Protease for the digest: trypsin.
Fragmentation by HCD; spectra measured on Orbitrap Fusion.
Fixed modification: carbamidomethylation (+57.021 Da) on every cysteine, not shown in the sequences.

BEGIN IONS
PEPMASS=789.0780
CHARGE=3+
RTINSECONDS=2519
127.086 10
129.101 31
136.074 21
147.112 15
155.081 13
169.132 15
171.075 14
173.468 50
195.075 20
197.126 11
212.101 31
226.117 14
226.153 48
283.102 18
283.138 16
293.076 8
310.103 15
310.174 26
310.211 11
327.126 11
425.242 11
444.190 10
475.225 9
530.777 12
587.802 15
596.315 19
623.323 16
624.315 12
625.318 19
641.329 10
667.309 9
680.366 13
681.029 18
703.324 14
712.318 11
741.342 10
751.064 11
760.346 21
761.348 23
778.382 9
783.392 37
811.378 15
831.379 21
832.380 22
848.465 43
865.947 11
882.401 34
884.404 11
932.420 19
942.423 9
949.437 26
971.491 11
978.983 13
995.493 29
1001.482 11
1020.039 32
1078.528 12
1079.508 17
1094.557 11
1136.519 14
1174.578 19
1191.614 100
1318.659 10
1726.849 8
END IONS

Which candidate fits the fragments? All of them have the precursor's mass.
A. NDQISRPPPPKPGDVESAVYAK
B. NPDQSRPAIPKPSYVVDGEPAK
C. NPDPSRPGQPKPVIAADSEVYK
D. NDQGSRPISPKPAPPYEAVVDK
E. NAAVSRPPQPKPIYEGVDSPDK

C

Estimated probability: 99%
Annotation: 127.086 is int. PG-28, 129.101 is y(1)-18, 136.074 is imm. Y, 147.112 is y(1), 155.081 is int. PG, 169.132 is int. PV-28, 195.075 is b(2)-17, 197.126 is int. PV, 212.101 is b(2), 226.117 is int. QP, 226.153 is int. PK, 283.138 is int. PGQ, 310.103 is b(3)-17, 310.174 is y(2), 310.211 is int. PVI, 327.126 is b(3), 475.225 is b(9)^2, 587.802 is b(11)^2, 596.315 is y(11)^2, 623.323 is int. PSRPGQ, 625.318 is y(5), 667.309 is b(6), 680.366 is y(19)^3, 783.392 is precursor-17^3, 811.378 is y(7), 882.401 is y(8), 932.420 is b(9)-17, 949.437 is b(9), 978.983 is b(19)^2, 995.493 is y(9), 1020.039 is y(19)^2, 1094.557 is y(10), 1174.578 is b(11), 1191.614 is y(11)